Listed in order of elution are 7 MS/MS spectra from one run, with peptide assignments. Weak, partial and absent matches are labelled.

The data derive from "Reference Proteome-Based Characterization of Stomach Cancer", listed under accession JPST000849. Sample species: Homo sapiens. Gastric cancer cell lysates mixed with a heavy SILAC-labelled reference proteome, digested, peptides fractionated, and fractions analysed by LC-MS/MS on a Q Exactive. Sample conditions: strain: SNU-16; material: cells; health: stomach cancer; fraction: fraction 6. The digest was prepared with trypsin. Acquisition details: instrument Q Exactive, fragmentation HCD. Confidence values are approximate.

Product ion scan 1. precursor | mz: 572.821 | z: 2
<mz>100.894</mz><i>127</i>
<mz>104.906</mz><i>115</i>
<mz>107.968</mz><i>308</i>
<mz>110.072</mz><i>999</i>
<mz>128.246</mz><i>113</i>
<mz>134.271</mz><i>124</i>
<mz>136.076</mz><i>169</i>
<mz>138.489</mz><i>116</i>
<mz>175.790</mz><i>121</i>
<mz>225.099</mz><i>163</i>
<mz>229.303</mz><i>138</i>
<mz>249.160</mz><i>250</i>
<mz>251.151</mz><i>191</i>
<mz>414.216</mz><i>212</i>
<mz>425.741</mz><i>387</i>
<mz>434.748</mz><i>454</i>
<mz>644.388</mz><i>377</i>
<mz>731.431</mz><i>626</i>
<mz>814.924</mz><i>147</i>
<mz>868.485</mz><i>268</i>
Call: YIHSAGVVHR[+6.0201], 0.70
Interpreted peaks: 110.07 -> imm(H); 136.08 -> imm(Y); 225.10 -> int(HS); 249.16 -> a2+; 251.15 -> int(IH); 414.22 -> b3+; 425.74 -> y8-H2O++; 434.75 -> y8++; 644.39 -> y6+; 731.43 -> y7+; 868.49 -> y8+

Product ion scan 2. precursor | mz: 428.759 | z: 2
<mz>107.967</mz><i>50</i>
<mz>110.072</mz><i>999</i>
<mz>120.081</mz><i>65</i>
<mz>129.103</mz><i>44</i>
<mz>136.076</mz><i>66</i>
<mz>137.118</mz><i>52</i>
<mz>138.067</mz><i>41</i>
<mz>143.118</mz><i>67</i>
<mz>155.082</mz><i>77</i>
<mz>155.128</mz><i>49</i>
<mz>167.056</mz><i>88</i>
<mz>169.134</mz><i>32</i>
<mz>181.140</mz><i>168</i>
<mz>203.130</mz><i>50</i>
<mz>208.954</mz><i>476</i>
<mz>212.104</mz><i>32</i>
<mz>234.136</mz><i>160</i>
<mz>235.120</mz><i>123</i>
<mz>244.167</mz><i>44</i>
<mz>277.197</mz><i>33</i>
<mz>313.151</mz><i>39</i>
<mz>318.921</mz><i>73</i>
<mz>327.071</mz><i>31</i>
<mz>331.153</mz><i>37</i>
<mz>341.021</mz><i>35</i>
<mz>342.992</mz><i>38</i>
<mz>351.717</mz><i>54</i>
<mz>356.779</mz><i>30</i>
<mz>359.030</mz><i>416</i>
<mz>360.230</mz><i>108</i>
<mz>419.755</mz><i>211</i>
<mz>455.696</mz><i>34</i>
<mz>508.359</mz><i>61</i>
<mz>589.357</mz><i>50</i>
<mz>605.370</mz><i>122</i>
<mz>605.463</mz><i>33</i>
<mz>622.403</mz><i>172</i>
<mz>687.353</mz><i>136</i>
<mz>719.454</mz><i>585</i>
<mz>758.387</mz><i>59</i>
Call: HPNTLLR[+6.0201], 0.98
Modified residues: a heavy SILAC label on R7
Theoretical neutral mass: 855.5022 Da
Matched intensity: 54%
Bond coverage: 4 of 6
Residues whose order the peaks leave open: T4-L6
Interpreted peaks: 110.07 -> imm(H); 181.14 -> y1+; 212.10 -> int(PN); 235.12 -> b2+; 277.20 -> y2-NH3+; 313.15 -> int(PNT); 331.15 -> b3-H2O+; 351.72 -> y6-NH3++; 360.23 -> y6++; 419.76 -> p-H2O++; 508.36 -> y4+; 605.37 -> y5-NH3+; 622.40 -> y5+; 719.45 -> y6+

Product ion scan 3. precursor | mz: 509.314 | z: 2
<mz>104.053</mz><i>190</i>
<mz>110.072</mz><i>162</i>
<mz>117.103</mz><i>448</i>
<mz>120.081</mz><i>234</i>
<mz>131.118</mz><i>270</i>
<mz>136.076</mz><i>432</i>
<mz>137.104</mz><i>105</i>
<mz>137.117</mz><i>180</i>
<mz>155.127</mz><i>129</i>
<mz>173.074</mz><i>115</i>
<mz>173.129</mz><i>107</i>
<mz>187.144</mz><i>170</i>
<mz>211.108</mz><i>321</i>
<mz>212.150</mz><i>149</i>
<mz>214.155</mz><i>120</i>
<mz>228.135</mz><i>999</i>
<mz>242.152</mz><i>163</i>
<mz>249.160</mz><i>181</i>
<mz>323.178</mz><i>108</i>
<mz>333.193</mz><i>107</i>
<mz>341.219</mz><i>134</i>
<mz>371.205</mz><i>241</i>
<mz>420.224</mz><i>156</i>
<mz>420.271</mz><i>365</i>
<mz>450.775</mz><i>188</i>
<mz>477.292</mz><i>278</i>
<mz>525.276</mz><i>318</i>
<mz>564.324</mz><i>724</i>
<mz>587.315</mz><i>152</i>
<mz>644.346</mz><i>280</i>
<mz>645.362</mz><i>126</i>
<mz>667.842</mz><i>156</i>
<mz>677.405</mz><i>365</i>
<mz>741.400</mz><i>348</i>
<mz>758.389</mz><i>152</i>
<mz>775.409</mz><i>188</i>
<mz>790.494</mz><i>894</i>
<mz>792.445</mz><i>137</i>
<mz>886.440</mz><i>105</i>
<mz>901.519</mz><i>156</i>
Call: VQLISGPPAK[+8.0142], 0.99
Modified residues: a heavy SILAC label on K10
Theoretical neutral mass: 1016.6110 Da
Matched intensity: 49%
Bond coverage: 6 of 9
Residues whose order the peaks leave open: V1-Q2, P7-A9
Interpreted peaks: 137.12 -> y1-H2O+; 155.13 -> y1+; 211.11 -> b2-NH3+; 214.16 -> int(QL-CO); 228.14 -> b2+; 242.15 -> int(QL); 341.22 -> b3+; 420.27 -> y4+; 450.78 -> y9-H2O++; 477.29 -> y5+; 564.32 -> y6+; 677.41 -> y7+; 790.49 -> y8+; 901.52 -> y9-NH3+

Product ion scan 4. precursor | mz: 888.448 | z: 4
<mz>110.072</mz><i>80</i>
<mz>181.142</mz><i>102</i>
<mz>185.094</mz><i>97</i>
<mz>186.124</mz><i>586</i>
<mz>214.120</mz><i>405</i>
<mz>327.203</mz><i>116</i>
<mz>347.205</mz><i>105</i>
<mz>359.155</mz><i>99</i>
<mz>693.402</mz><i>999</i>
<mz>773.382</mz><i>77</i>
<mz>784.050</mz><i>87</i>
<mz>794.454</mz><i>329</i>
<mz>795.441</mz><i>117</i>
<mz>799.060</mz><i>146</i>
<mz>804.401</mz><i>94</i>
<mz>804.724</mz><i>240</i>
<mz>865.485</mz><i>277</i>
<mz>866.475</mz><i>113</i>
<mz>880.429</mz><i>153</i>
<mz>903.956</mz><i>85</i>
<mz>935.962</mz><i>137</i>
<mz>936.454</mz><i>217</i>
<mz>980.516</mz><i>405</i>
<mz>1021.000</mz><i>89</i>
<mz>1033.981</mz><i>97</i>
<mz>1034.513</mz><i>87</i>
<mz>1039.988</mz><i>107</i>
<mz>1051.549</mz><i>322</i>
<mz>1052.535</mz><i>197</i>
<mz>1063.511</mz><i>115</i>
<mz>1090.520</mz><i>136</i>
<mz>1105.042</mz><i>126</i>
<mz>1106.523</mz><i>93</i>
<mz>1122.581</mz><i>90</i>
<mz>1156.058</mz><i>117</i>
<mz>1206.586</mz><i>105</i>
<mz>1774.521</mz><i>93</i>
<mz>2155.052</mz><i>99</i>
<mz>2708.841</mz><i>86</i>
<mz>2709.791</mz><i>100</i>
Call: NVLSDSR[+6.0201]PAM[+15.9949]APGSSHLGAPASTTTAADATPSGSLAR[+6.0201], 0.90
Modified residues: a heavy SILAC label on R7, oxidation on M10 and a heavy SILAC label on R37
Theoretical neutral mass: 3549.7520 Da
Matched intensity: 66%
Bond coverage: 11 of 36
Residues whose order the peaks leave open: N1-V2, S4-A19, P20-S22, P31-A36
Interpreted peaks: 110.07 -> imm(H); 181.14 -> y1+; 185.09 -> int(PS); 186.12 -> a2+; 214.12 -> b2+; 327.20 -> b3+; 347.21 -> y7++; 359.16 -> int(TAAD); 693.40 -> y7+; 794.45 -> y8+; 865.49 -> y9+; 935.96 -> b19++; 980.52 -> y10+; 1034.51 -> y11-NH3+; 1051.55 -> y11+; 1063.51 -> b22++; 1105.04 -> b23-H2O++; 1122.58 -> y12+; 1156.06 -> b24-NH3++; 1206.59 -> y13-NH3+

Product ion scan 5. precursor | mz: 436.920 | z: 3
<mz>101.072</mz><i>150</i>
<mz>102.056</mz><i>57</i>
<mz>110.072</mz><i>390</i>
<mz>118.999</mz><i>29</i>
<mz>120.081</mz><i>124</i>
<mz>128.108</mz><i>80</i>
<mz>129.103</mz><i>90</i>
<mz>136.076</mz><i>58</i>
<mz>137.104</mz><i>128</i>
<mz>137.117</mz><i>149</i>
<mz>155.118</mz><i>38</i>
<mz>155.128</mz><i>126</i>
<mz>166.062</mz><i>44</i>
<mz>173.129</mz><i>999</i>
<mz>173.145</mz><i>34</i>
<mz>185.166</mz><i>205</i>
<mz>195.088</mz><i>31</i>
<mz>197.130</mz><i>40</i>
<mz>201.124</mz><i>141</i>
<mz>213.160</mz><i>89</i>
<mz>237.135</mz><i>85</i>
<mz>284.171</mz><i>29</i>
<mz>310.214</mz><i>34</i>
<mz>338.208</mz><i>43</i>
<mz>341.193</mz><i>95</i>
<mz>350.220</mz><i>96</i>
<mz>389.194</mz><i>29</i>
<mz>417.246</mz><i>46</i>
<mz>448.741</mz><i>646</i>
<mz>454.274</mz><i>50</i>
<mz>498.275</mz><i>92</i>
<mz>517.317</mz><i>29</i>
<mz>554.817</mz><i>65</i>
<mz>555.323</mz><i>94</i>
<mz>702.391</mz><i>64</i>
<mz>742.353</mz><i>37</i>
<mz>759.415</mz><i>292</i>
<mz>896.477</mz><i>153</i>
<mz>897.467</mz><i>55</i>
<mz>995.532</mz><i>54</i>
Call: TVIVHGFTLGEK[+8.0142], 0.99
Modified residues: a heavy SILAC label on K12
Theoretical neutral mass: 1307.7329 Da
Matched intensity: 81%
Bond coverage: 10 of 11
Residues whose order the peaks leave open: T1-V2
Interpreted peaks: 102.06 -> imm(E); 110.07 -> imm(H); 120.08 -> imm(F); 137.12 -> y1-H2O+; 155.13 -> y1+; 173.13 -> a2+; 185.17 -> int(VI-CO); 195.09 -> int(HG); 201.12 -> b2+; 213.16 -> int(VI); 237.14 -> int(VH); 284.17 -> y2+; 341.19 -> y3+; 350.22 -> int(IVH); 448.74 -> y8++; 454.27 -> y4+; 498.28 -> y9++; 554.82 -> y10++; 555.32 -> y5+; 702.39 -> y6+; 759.42 -> y7+; 896.48 -> y8+; 995.53 -> y9+

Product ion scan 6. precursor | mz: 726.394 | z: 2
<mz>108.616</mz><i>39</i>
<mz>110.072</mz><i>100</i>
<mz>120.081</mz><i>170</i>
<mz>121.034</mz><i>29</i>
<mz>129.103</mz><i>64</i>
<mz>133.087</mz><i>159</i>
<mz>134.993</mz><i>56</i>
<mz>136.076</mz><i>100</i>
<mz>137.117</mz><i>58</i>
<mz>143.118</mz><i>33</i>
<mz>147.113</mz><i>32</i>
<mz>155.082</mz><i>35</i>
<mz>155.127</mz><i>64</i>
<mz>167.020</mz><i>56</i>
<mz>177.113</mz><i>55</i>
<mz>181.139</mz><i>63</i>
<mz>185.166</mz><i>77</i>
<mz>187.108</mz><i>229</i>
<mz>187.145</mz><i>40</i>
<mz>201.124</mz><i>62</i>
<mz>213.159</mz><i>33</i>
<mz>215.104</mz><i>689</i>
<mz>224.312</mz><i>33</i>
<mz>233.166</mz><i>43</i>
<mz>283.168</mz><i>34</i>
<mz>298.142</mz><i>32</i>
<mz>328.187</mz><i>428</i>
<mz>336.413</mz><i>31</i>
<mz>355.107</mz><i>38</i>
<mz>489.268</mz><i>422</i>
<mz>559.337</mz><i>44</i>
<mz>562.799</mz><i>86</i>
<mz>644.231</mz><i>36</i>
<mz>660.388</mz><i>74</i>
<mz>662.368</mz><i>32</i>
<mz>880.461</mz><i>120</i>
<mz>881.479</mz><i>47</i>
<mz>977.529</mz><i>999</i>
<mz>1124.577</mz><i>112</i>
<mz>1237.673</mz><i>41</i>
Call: DVLFPGYTHLQR[+6.0201], 0.99
Modified residues: a heavy SILAC label on R12
Theoretical neutral mass: 1450.7664 Da
Matched intensity: 78%
Bond coverage: 7 of 11
Residues whose order the peaks leave open: D1-V2, G6-Y7, H9-Q11
Interpreted peaks: 110.07 -> imm(H); 120.08 -> imm(F); 136.08 -> imm(Y); 155.08 -> int(PG); 181.14 -> y1+; 185.17 -> int(VL-CO); 187.11 -> a2+; 213.16 -> int(VL); 215.10 -> b2+; 328.19 -> b3+; 489.27 -> y8++; 559.34 -> y4+; 562.80 -> y9++; 660.39 -> y5+; 880.46 -> y7+; 977.53 -> y8+; 1124.58 -> y9+; 1237.67 -> y10+

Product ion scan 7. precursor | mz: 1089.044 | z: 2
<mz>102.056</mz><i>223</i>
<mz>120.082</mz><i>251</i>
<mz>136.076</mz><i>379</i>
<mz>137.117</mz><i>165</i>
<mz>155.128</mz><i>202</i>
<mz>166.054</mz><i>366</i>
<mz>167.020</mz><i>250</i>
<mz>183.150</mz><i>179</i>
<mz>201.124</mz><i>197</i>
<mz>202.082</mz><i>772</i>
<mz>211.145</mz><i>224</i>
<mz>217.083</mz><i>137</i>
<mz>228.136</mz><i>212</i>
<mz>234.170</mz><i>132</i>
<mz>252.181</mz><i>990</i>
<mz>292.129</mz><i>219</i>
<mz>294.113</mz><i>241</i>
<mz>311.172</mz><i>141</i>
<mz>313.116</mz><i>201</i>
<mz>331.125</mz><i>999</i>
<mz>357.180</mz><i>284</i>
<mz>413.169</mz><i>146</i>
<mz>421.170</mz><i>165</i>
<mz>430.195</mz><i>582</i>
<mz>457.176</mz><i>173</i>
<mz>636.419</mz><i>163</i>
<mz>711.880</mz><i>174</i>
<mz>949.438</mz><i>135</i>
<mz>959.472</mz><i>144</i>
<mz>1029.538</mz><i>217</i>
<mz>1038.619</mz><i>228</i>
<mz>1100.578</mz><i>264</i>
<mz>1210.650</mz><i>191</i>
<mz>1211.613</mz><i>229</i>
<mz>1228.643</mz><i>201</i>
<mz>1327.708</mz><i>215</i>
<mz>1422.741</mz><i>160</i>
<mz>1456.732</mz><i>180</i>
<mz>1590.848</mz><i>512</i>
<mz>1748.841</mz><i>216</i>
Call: NSEVYQEVQAMFDTLGIPK[+8.0142], 0.99
Modified residues: a heavy SILAC label on K19
Theoretical neutral mass: 2176.0602 Da
Matched intensity: 75%
Bond coverage: 11 of 18
Residues whose order the peaks leave open: N1-S2, Y5-Q6, M11-D13, T14-I17
Interpreted peaks: 102.06 -> imm(E); 120.08 -> imm(F); 136.08 -> imm(Y); 137.12 -> y1-H2O+; 155.13 -> y1+; 183.15 -> int(IP-CO); 202.08 -> b2+; 211.15 -> int(IP); 217.08 -> int(SE); 228.14 -> int(VQ); 234.17 -> y2-H2O+; 252.18 -> y2+; 292.13 -> int(YQ); 313.12 -> b3-H2O+; 331.13 -> b3+; 357.18 -> int(QEV); 413.17 -> b4-NH3+; 421.17 -> int(YQE); 430.20 -> b4+; 636.42 -> y6+; 949.44 -> b8+; 1029.54 -> y9+; 1100.58 -> y10+; 1210.65 -> y11-H2O+; 1211.61 -> y11-NH3+; 1228.64 -> y11+; 1327.71 -> y12+; 1456.73 -> y13+